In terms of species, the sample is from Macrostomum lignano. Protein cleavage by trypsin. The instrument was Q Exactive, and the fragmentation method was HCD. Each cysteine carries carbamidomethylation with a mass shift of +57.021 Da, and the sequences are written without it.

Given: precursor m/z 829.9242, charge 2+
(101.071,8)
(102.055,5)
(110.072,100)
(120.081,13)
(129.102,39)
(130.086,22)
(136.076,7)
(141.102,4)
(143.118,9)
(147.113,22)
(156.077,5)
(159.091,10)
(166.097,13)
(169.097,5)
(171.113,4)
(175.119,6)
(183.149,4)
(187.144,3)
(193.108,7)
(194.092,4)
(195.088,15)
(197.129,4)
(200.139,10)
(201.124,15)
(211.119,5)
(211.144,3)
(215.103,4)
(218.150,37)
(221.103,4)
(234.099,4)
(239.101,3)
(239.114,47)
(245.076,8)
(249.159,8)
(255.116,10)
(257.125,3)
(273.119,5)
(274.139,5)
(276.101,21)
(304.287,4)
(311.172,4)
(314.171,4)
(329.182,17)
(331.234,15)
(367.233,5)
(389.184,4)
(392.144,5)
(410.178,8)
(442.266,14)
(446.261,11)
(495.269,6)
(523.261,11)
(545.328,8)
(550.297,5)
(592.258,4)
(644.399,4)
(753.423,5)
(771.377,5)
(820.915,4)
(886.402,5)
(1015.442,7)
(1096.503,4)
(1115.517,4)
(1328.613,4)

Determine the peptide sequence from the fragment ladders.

The uncharged mass of the precursor at m/z 829.9242 (2+) is 1657.834 Da.

Take water plus a proton (19.018) as the start and read the y series from the C-terminus:
y1 147.113: +128.095 = K
y2 218.150: +71.037 = A
y3 331.234: +113.084 = L/I
y4 446.261: +115.027 = D
y5 545.328: +99.067 = V
y6 644.399: +99.071 = V
Last y -> MH+ (whole peptide): 1014.44 = a gap of unknown composition

Reading from the N-terminal end, the b series starts at a proton (1.007):
b2 239.114: +238.107 = a mass that would fit H + T
b4 410.178: +171.064 = a mass that would fit G + N
b5 523.261: +113.083 = L/I
b7 771.377: +248.116 = a mass that would fit F + T
b8 886.402: +115.025 = D
b9 1015.442: +129.040 = E
b ion 1328.613: +313.171 = a gap of unknown composition
End of the b ladder to MH+ - H2O: 312.22 = maybe R + R

Combined: <gap 238.107><gap 171.064>L<gap 248.116>DEVVDLAK. These steps give only the mass of each gap. L = Leu or Ile.

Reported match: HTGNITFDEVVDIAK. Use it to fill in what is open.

HT accounts for the 238.107 gap (calc. 238.107).
GN accounts for the 171.064 gap (calc. 171.064).
TF accounts for the 248.116 gap (calc. 248.116).
Calculated mass 1657.831 Da; observed 1657.834 Da.

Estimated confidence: 99%
Peak annotations: imm(E) (102.055) | imm(H) (110.072) | imm(F) (120.081) | y1-H2O (129.102) | y1-NH3 (130.086) | y1 (147.113) | y2-H2O (200.139) | y2-NH3 (201.124) | a2 (211.119) | VD internal (215.103) | y2 (218.150) | b2-H2O (221.103) | b2 (239.114) | DE internal (245.076) | TGN internal (273.119) | NIT-H2O internal (311.172) | VVD internal (314.171) | NIT internal (329.182) | y3 (331.234) | FDE internal (392.144) | b4 (410.178) | y4 (446.261) | a5 (495.269) | b5 (523.261) | y5 (545.328) | y6 (644.399) | b7 (771.377) | p-H2O²⁺ (820.915) | b8 (886.402) | b9 (1015.442) | b10-H2O (1096.503) | b12 (1328.613)